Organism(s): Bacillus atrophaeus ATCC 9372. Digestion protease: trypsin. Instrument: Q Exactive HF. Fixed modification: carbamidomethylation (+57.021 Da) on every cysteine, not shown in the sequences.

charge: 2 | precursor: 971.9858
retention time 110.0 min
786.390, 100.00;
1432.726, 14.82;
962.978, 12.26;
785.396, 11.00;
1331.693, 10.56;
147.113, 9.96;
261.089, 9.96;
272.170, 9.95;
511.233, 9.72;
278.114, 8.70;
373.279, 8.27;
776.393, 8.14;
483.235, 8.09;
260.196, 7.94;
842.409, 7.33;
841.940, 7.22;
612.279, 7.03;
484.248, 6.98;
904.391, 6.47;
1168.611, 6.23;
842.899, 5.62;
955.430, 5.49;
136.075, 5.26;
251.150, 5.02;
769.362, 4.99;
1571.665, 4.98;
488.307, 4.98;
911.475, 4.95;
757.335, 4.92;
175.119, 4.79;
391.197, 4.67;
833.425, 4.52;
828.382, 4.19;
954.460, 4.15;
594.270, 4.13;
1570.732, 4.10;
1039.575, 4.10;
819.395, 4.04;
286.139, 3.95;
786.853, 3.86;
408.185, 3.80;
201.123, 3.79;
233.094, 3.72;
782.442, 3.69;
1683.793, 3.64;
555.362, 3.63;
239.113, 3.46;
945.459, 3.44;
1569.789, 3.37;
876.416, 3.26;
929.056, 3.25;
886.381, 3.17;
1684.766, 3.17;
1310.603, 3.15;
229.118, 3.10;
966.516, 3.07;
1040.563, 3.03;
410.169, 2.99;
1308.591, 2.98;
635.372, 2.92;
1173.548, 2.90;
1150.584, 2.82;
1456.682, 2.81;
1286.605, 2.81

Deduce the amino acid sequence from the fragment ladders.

A neutral mass of 1941.957 Da follows from the precursor at m/z 971.9858 with charge 2+.

We read the y series from the C-terminus, starting from water plus a proton (19.018):
y1 147.113: +128.095 = K
y2 260.196: +113.083 = L/I
y3 373.279: +113.083 = L/I
y4 488.307: +115.028 = D
y5 635.372: +147.065 = F
y6 782.442: +147.070 = F
y7 911.475: +129.033 = E
y8 1039.575: +128.100 = K
y9 1168.611: +129.036 = E
y10 1331.693: +163.082 = Y
y11 1432.726: +101.033 = T
y12 1569.789: +137.063 = H
Last y ion to whole peptide (MH+): 373.18 = residues not identified by this step

The b series is read from the N-terminus and starts from a proton (1.007):
b2 261.089: +260.082 = a mass that would fit E + M
b4 511.233: +250.144 = a mass that would fit H + L/I
b5 612.279: +101.046 = T
b7 904.391: +292.112 = a mass that would fit E + Y
b(n) 1308.591: +404.200 = residues not identified by this step

Given the precursor mass, the b ion at 261.089 and the y ion at 1569.789 break bonds that are 113.09 apart: L/I

The steps fix {260.082}LHTYEKEFFDLLK, where a mass stands for residues that they leave open. Leu and Ile weigh the same, so both are written L.

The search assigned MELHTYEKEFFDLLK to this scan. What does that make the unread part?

260.082 = ME (calculated 260.083)
Calculated mass 1941.955 Da; observed 1941.957 Da.

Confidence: almost certain
Annotated peaks: 136.075 (immonium Y); 147.113 (y1); 201.123 (DL-28 internal); 229.118 (DL internal); 233.094 (a2); 239.113 (HT internal); 251.150 (LH internal); 260.196 (y2); 261.089 (b2); 373.279 (y3); 410.169 (FFD internal); 483.235 (a4); 488.307 (y4); 511.233 (b4); 594.270 (b5-18); 612.279 (b5); 635.372 (y5); 757.335 (b6-18); 776.393 (y12-18^2); 782.442 (y6); 785.396 (y12^2); 833.425 (y13-17^2); 841.940 (y13^2); 886.381 (b7-18); 904.391 (b7); 911.475 (y7); 962.978 (parent-18^2); 1039.575 (y8); 1168.611 (y9); 1308.591 (b10); 1331.693 (y10); 1432.726 (y11); 1569.789 (y12); 1683.793 (b13)